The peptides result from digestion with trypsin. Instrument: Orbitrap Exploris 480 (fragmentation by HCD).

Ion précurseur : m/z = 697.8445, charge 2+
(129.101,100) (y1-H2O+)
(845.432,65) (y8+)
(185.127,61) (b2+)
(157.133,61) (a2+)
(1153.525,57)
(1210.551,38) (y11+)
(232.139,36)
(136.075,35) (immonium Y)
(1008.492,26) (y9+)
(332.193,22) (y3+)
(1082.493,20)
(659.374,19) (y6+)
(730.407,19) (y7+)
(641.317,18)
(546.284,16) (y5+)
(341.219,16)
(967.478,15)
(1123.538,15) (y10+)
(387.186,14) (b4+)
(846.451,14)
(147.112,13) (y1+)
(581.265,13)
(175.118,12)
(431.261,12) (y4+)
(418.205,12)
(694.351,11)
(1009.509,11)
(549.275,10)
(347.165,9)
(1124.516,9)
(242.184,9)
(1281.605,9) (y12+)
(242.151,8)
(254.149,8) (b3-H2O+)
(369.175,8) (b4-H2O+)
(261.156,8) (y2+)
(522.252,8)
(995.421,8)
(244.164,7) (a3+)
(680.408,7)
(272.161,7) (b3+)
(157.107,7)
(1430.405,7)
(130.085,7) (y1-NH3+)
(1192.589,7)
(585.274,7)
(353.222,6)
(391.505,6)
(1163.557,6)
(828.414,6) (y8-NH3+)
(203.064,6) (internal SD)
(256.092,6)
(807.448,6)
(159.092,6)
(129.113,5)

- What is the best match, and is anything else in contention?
    LASDYDALDVANK: 99%

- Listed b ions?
  b2, b3 and b4.

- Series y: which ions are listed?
  y1, y2, y3, y4, y5, y6, y7, y8, y9, y10, y11 and y12.

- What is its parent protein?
  Large ribosomal subunit protein uL23B (rpl-23A.2, Q20647), residues 130 to 142.